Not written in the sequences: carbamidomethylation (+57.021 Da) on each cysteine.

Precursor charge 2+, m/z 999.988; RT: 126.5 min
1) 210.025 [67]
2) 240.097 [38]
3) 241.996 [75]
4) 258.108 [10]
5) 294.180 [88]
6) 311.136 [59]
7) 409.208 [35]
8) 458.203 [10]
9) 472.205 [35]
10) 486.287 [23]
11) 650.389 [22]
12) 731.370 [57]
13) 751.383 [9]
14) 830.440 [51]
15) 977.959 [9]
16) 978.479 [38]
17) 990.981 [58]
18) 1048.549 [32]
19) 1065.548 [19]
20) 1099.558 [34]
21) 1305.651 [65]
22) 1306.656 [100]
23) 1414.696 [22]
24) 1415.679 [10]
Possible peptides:
#1 TPTGDLSFDDKGDLKDFK (90%)
Mods: none
Molecular formula: C88H135N21O32
Theoretical neutral mass: 1997.9582 Da
Bonds covered: 6 of 17
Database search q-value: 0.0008
Protein: Branched-chain amino acids ABC transporter-periplasmic leucine binding subunit (livK, Q88NR4)
Residues: 336-353
Measured neutral mass: 1997.961 Da
Stretches of unproven order: T1-D5, S7-D9, D10-D13, L14-K15, F17-K18
Peak labels:
294.18 y2
990.98 precursor-H2O++
472.21 b5
409.21 y3
1048.55 y9-NH3
1414.70 y12
650.39 y5
1065.55 y9

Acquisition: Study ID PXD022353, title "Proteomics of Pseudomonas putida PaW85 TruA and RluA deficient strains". Sample species: Pseudomonas putida KT2440. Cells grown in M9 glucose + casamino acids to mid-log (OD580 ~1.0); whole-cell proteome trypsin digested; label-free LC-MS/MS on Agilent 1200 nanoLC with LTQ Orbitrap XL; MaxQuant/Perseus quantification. The sample: strain: PaW85 (KT2440 isogenic); material: whole cells; genotype: truA deletion; medium: M9 glucose + casamino acids; time: mid-log phase. The proteins were cleaved with trypsin. The mass spectrometer was LTQ Orbitrap XL.